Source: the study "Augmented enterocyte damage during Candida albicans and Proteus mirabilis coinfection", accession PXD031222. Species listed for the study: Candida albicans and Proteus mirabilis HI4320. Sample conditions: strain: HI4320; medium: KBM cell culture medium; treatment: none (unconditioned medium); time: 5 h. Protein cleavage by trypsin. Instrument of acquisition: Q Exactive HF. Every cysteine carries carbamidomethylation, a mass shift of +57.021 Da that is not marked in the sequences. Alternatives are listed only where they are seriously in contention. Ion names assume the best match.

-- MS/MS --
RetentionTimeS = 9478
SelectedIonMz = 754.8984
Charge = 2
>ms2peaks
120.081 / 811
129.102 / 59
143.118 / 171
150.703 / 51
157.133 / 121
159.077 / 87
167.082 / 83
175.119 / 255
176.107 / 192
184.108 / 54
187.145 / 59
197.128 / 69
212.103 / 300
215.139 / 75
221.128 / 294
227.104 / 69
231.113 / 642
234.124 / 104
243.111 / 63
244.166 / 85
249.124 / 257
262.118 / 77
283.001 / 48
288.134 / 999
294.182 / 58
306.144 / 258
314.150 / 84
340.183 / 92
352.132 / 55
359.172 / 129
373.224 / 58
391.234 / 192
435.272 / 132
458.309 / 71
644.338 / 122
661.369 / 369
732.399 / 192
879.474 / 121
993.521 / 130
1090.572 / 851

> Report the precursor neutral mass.
From (m/z − 1.00728) × 2 we get 1507.782 Da.

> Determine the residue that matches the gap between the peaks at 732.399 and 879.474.
Peak-to-peak difference 147.075; matches phenylalanine (F), residue mass 147.068.

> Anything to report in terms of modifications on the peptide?
No, nothing to report.

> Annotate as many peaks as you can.
- 175.119: y1 +R
- 435.272: y3 +LF
- 661.369: y5 +PE
- 732.399: y6 +A
- 879.474: y7 +F
- 993.521: y8 +N
- 1090.572: y9 +P
- 249.124: b2 +FT
- 306.144: b3 +G
- 644.338: y5-NH3
- 231.113: b2-H2O
- 288.134: b3-H2O
- 221.128: a2
- 159.077: int. TG
- 184.108: int. PN-CO
- 212.103: int. PN
- 227.104: int. PE
- 234.124: int. NF-CO
- 262.118: int. NF
- 359.172: int. PNF
- 120.081: immonium F

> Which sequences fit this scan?
* FTGIPNFAPELFR: 99%

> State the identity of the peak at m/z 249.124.
Peak m/z 249.124 -> b2: the first 2 residues (FT), charge 1+.